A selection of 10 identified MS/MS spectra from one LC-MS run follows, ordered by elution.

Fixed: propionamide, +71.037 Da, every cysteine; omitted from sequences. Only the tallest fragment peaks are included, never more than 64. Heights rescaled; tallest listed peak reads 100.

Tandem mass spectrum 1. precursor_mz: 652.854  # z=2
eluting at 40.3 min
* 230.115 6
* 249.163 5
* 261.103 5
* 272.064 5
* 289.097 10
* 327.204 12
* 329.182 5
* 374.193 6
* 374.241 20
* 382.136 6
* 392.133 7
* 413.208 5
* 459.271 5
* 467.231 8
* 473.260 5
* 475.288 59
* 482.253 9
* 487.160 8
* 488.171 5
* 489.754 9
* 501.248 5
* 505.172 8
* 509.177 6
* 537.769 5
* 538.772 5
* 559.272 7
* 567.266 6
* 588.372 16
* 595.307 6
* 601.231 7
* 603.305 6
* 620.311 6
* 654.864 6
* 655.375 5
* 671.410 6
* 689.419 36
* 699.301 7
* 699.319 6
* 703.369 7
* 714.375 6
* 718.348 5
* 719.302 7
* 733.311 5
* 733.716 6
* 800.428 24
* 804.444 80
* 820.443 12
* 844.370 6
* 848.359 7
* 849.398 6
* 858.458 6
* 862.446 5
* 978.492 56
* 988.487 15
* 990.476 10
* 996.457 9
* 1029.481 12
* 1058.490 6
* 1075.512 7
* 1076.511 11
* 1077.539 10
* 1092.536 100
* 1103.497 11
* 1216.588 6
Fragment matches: 374.241 y(3), 475.288 y(4), 588.372 y(5), 689.419 y(6), 804.444 y(7), 978.492 y(8), 489.754 y(8)(2+), 1092.536 y(9), 327.204 b(3), 501.248 b(4), 671.410 y(6)-H2O, 1075.512 y(9)-NH3, 537.769 y(9)-H2O(2+), 699.319 b(6)-H2O, 230.115 internal TQ, 261.103 internal NC-CO, 289.097 internal NC, 329.182 internal TQV, 505.172 internal NCDT
Candidate: VLNCDTITQVK
ID confidence: almost certain, 99%

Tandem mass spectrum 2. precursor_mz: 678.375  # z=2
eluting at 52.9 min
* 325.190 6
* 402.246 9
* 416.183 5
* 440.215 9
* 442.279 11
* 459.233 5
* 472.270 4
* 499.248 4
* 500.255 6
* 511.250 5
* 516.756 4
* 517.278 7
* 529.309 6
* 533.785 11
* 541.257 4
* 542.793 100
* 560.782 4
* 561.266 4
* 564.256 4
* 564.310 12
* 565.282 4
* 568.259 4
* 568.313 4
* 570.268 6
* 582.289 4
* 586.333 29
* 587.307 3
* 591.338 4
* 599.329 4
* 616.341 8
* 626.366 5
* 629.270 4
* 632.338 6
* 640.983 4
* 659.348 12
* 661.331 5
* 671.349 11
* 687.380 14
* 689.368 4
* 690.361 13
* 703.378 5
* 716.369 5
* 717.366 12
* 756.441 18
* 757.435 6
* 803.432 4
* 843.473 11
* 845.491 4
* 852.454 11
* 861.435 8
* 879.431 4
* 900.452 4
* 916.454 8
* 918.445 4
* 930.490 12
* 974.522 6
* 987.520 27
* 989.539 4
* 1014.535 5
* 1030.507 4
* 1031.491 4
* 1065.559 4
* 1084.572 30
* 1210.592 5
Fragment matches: 442.279 y(4), 529.309 y(5), 586.333 y(6), 756.441 y(8), 843.473 y(9), 930.490 y(10), 987.520 y(11), 1084.572 y(12), 542.793 y(12)(2+), 599.329 y(13)(2+), 568.313 y(6)-H2O, 533.785 y(12)-H2O(2+), 582.289 b(7)-H2O, 325.190 internal GIPG
Candidate: TGIPGSSGLGSPLGR
ID confidence: almost certain, 99%

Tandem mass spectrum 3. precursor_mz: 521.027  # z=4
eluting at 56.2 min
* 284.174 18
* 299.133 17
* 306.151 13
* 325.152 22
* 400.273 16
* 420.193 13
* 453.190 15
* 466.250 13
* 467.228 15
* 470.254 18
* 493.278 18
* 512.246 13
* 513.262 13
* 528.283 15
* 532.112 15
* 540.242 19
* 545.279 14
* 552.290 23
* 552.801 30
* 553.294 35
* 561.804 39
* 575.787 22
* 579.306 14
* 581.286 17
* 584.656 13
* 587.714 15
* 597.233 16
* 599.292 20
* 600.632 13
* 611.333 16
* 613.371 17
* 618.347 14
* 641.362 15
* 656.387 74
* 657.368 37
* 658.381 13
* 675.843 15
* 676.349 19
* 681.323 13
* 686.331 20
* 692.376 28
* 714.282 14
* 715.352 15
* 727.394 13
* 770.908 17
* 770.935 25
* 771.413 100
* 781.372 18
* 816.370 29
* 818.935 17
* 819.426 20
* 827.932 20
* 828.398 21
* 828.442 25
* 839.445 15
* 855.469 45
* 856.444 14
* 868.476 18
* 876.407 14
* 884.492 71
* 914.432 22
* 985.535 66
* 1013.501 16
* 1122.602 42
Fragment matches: 400.273 y(3), 656.387 y(5), 771.413 y(6), 884.492 y(7), 985.535 y(8), 493.278 y(8)(2+), 1122.602 y(9), 561.804 y(9)(2+), 618.347 y(10)(2+), 727.394 y(12)(2+), 770.908 y(13)(2+), 827.932 y(14)(2+), 552.290 y(14)(3+), 599.292 b(11)(2+), 552.801 y(9)-H2O(2+), 553.294 y(9)-NH3(2+), 818.935 y(14)-H2O(2+), 819.426 y(14)-NH3(2+), 681.323 b(7)-H2O, 828.398 b(8)-H2O, 299.133 internal PNS
Candidate: TLDPNSAFLHTLDQQKPR
ID confidence: almost certain, 99%

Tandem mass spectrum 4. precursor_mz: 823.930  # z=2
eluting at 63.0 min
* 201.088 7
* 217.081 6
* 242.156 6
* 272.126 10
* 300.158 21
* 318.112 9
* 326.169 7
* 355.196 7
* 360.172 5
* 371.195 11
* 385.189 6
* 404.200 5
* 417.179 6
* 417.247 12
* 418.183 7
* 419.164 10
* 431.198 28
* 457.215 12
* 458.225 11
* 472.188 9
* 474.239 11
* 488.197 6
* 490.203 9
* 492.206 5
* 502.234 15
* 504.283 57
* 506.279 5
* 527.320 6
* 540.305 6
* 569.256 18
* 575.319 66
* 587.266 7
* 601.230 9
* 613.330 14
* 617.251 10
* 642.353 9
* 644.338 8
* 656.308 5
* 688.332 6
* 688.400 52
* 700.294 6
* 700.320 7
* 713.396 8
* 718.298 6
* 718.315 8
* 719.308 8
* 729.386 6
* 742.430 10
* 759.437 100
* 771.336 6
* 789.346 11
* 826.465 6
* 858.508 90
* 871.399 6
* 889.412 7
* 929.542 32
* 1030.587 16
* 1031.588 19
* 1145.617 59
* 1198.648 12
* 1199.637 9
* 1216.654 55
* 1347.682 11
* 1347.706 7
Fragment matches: 417.247 y(4), 504.283 y(5), 575.319 y(6), 688.400 y(7), 759.437 y(8), 858.508 y(9), 929.542 y(10), 1030.587 y(11), 1145.617 y(12), 1216.654 y(13), 1347.682 y(14), 201.088 b(2), 300.158 b(3), 431.198 b(4), 502.234 b(5), 718.315 b(7), 789.346 b(8), 1198.648 y(13)-H2O, 1199.637 y(13)-NH3, 700.294 b(7)-H2O, 771.336 b(8)-H2O, 474.239 a(5), 217.081 internal DT, 318.112 internal MAD, 417.179 internal VMAD, 1031.588 y(11) M+1
Candidate: AEVMADTAVALASGNVK
ID confidence: almost certain, 99%

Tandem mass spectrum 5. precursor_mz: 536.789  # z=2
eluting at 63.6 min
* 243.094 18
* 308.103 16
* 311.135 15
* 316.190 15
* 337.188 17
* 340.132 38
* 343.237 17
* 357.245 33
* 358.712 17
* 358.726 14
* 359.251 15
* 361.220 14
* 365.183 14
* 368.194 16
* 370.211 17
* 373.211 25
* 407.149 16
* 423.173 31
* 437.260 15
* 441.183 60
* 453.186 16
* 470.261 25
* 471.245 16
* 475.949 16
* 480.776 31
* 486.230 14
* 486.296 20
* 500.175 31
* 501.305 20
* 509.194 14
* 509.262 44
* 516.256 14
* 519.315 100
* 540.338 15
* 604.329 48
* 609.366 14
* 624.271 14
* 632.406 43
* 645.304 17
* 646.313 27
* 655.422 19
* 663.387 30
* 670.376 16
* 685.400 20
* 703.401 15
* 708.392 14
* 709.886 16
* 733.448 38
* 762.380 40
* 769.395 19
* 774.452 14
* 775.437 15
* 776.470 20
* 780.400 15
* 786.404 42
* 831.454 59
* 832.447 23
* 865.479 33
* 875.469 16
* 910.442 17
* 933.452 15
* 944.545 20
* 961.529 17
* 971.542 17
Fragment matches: 519.315 y(5), 632.406 y(6), 733.448 y(7), 961.529 y(9), 340.132 b(3), 441.183 b(4), 343.237 y(3)-H2O, 501.305 y(5)-H2O, 358.712 y(7)-NH3(2+), 423.173 b(4)-H2O, 316.190 internal TIT, 373.211 internal TLGT
Candidate: [Gln->pyro-Glu]-QPMTLGTITK
ID confidence: highly likely, 90%

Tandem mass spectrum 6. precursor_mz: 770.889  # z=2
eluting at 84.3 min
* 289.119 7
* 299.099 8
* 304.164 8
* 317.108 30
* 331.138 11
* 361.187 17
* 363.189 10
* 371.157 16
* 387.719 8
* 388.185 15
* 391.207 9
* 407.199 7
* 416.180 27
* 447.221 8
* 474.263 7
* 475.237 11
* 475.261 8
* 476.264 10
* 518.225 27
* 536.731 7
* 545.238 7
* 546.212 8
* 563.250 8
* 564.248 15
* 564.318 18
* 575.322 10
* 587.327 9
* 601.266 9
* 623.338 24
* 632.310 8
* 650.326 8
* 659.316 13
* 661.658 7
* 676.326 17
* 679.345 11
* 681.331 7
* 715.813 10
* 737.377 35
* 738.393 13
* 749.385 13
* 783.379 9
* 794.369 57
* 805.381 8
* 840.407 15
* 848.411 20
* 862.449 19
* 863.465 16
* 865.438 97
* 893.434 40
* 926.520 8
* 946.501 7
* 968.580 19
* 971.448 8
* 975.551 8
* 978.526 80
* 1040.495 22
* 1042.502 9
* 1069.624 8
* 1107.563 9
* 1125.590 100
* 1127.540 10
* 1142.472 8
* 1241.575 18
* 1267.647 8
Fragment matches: 363.189 y(3), 476.264 y(4), 623.338 y(5), 737.377 y(6), 865.438 y(7), 978.526 y(8), 1125.590 y(9), 317.108 b(3), 416.180 b(4), 563.250 b(5), 676.326 b(6), 848.411 y(7)-NH3, 1107.563 y(9)-H2O, 299.099 b(3)-H2O, 545.238 b(5)-H2O, 546.212 b(5)-NH3, 659.316 b(6)-NH3, 289.119 a(3), 361.187 internal NVF
Candidate: DSNVFIQNFLESK
ID confidence: almost certain, 99%

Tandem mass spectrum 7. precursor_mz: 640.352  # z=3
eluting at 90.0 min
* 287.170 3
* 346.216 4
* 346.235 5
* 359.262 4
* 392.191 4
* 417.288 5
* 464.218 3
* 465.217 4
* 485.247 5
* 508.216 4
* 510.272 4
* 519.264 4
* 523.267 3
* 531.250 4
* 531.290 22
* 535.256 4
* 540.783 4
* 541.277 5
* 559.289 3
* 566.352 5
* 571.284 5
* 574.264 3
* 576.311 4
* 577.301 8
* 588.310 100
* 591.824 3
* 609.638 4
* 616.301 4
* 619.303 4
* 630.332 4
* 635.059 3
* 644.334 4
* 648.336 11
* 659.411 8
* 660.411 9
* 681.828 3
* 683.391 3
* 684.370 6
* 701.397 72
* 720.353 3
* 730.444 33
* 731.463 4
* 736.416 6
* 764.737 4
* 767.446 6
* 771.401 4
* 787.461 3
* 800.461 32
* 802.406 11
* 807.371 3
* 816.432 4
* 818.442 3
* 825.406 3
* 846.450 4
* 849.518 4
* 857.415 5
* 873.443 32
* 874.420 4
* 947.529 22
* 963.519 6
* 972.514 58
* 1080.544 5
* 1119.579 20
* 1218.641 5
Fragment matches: 531.290 y(5), 588.310 y(6), 701.397 y(7), 800.461 y(8), 947.529 y(9), 577.301 b(6), 648.336 b(7), 802.406 b(9), 873.443 b(10), 972.514 b(11), 1119.579 b(12), 1218.641 b(13), 571.284 y(6)-NH3, 683.391 y(7)-H2O, 684.370 y(7)-NH3, 846.450 y(18)-NH3(2+), 559.289 b(6)-H2O, 630.332 b(7)-H2O
Candidate: LPGPPDAPGAVFVLGGEGLR
ID confidence: highly likely, 90%

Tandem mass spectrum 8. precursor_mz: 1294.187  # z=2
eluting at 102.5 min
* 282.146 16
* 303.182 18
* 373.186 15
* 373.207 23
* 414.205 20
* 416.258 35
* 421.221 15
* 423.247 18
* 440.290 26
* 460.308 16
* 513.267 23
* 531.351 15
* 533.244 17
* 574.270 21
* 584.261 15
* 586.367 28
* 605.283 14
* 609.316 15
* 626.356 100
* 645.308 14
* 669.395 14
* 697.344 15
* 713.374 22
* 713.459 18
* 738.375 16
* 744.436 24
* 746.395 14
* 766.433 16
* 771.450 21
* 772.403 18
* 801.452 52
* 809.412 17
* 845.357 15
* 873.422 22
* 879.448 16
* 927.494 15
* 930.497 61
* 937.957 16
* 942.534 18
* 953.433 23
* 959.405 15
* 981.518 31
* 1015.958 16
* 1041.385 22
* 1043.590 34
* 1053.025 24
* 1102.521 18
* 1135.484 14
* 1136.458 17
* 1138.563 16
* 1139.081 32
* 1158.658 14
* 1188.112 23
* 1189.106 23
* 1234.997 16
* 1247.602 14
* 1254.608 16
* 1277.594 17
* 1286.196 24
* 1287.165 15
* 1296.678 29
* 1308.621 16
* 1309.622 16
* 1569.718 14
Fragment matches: 303.182 y(2), 416.258 y(3), 586.367 y(5), 744.436 y(7), 801.452 y(8), 930.497 y(9), 1043.590 y(10), 981.518 y(18)(2+), 1138.563 y(21)(2+), 1188.112 y(22)(2+), 440.290 b(4), 626.356 b(6), 609.316 b(6)-NH3
Candidate: IVVQGEPGDEFFIILEGSAAVLQR
ID confidence: highly likely, 90%

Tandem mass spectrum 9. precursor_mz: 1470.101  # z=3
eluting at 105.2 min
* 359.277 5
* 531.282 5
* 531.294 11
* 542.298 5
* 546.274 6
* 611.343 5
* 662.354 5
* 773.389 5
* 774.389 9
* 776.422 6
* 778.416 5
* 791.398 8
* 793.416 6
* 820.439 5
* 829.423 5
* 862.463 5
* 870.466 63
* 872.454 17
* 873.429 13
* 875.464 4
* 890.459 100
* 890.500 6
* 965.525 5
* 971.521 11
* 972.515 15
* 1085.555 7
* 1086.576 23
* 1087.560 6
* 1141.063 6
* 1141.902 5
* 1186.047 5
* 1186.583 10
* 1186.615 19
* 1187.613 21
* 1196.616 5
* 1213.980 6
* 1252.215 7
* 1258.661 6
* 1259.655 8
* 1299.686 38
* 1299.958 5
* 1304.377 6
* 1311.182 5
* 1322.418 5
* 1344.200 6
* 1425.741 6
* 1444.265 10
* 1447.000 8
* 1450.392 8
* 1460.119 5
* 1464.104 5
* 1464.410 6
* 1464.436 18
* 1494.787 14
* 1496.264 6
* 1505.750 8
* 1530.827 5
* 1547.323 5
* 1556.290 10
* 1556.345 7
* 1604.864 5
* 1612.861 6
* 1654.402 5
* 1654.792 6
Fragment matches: 531.294 y(4), 870.466 y(7), 971.521 y(8), 1085.555 y(9), 1186.615 y(10), 1299.686 y(11), 791.398 b(7), 890.459 b(8), 1086.576 b(10), 1187.613 b(11), 1258.661 b(12), 773.389 b(7)-H2O, 872.454 b(8)-H2O, 873.429 b(8)-NH3, 1505.750 b(14)-NH3, 862.463 a(8), 1464.104 precursor-H2O(3+), 1464.436 precursor-NH3(3+), 1259.655 b(12) M+1
Candidate: LAELNSYVPVTAYTGPLVEDFLSGFQVVVLTNTPLEDQLR
ID confidence: highly likely, 90%

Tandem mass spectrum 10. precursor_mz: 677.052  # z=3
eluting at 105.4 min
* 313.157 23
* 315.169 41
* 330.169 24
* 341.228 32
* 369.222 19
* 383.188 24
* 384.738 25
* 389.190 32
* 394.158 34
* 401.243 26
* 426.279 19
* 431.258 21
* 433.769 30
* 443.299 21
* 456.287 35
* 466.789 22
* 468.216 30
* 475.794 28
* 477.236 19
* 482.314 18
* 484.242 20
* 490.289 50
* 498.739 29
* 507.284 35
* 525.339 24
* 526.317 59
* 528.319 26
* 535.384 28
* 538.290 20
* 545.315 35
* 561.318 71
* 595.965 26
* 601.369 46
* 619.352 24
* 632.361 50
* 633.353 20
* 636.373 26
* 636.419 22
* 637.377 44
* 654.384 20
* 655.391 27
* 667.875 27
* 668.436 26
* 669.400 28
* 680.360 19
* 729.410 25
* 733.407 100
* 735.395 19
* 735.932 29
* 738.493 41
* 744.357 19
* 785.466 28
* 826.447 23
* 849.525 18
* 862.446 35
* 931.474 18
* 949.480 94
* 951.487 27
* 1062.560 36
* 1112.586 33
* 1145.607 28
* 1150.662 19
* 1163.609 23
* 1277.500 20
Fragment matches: 490.289 y(4), 561.318 y(5), 632.361 y(6), 733.407 y(7), 862.446 y(8), 949.480 y(9), 1062.560 y(10), 1163.609 y(11), 426.279 b(4), 654.384 b(6), 931.474 y(9)-H2O, 1145.607 y(11)-H2O, 729.410 y(14)-NH3(2+), 538.290 b(5)-NH3, 636.373 b(6)-H2O, 1150.662 b(11)-NH3, 315.169 internal TAAA, 330.169 internal LSE, 401.243 internal VTLS
Candidate: QLALEVIVTLSETAAAMLR
ID confidence: almost certain, 99%

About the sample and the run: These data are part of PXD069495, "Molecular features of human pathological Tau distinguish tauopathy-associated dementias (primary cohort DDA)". The sample material stems from Homo sapiens. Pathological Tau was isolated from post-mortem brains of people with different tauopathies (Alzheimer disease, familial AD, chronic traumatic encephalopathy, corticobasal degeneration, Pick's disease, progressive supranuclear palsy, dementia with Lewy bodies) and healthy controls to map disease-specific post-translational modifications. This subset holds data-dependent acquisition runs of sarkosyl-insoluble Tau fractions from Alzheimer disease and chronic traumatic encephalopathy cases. The sample: material: cerebral cortex; clinical group: Alzheimer disease; extract: sarkosyl-insoluble fraction. Protein digestion was performed with trypsin. The instrument in this experiment was timsTOF Pro.